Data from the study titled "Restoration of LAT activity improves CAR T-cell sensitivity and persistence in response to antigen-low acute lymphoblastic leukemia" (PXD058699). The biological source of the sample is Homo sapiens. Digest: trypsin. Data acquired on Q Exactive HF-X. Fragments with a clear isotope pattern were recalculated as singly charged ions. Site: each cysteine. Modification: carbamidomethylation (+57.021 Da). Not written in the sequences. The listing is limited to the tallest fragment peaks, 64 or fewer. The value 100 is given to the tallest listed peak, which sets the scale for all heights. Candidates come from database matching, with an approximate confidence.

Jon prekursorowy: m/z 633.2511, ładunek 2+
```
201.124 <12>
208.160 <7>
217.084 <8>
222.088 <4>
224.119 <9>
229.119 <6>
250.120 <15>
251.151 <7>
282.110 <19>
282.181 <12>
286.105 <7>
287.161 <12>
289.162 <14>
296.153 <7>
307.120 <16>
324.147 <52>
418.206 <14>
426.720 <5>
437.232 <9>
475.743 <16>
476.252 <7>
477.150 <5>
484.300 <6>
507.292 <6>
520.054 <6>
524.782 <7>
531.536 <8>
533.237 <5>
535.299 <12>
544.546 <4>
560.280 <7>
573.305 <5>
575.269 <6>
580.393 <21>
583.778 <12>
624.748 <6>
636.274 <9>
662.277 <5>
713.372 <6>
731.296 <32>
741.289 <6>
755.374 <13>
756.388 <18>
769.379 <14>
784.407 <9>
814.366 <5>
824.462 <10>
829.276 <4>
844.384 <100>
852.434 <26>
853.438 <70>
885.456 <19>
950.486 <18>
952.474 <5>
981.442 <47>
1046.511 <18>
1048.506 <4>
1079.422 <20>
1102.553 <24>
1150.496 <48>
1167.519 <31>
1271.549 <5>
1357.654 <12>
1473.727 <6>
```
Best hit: WHLS[+79.9663]EDENR (99%)
PTMs: phosphorylation on S4 | Formula: C50H73N16O21P | Calculated mass: 1264.4874 Da | Explained intensity: 32% | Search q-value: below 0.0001 | Protein match: Zinc finger and BTB domain-containing protein 8A (ZBTB8A, Q96BR9) | Location: 399-407 | Species: Homo sapiens
Fragment ions: 289.162 is y2, 418.206 is y3, 533.237 is y4, 662.277 is y5, 829.276 is y6, 1079.422 is y8, 324.147 is b2, 437.232 is b3, 731.296 is y6-H3PO4, 844.384 is y7-H3PO4, 981.442 is y8-H3PO4, 296.153 is a2